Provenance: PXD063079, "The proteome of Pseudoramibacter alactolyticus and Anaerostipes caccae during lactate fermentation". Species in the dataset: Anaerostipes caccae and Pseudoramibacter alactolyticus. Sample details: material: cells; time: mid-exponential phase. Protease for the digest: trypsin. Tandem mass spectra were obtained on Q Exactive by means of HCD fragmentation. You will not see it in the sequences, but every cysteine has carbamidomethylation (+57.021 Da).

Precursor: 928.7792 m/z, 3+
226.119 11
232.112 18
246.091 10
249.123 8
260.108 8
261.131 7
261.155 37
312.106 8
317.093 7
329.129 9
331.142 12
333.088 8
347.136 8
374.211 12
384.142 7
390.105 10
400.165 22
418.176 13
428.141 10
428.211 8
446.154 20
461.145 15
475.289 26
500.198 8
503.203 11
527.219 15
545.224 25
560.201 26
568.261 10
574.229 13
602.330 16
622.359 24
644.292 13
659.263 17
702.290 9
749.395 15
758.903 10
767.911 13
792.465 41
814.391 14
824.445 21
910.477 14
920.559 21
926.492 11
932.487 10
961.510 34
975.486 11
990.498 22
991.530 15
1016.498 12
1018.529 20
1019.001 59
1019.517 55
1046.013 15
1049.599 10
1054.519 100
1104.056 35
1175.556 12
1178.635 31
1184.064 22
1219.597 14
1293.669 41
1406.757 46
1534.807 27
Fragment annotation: 261.16 -> y3 +GGK, 475.29 -> y5 +TL, 622.36 -> y6 +F, 792.47 -> y8 +GL, 920.56 -> y9 +K, 1049.60 -> y10 +E, 1178.64 -> y11 +E, 1293.67 -> y12 +D, 1406.76 -> y13 +L, 1534.81 -> y14 +Q, 767.91 -> y14(2+), 824.45 -> y15(2+) +I, 910.48 -> y17(2+) +GD, 990.50 -> y18(2+) +C, 1019.00 -> y19(2+) +G, 1054.52 -> y20(2+) +A, 1104.06 -> y21(2+) +V, 1184.06 -> y22(2+) +C, 1219.60 -> y23(2+) +A, 246.09 -> b3 +GMG, 347.14 -> b4 +T, 418.18 -> b5 +A, 758.90 -> y14-H2O(2+), 1046.01 -> y20-NH3(2+), 1175.56 -> y22-NH3(2+), 329.13 -> b4-H2O, 400.17 -> b5-H2O, 560.20 -> b6-H2O, 659.26 -> b7-H2O, 232.11 -> internal CV-CO, 249.12 -> internal FT, 260.11 -> internal CV, 331.14 -> internal ACV, 333.09 -> internal CGD
Peptide call: GMGTACVAGCGDIQLDEEKGLFTLGGK - high
Modifications: only the fixed ones; Formula: C116H190N32O41S3; Monoisotopic mass: 2783.2928 Da; Precursor error: +8.2 ppm; Intensity explained: 65%; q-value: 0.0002; Protein's organism: Anaerostipes caccae; Precursor neutral mass: 2783.316 Da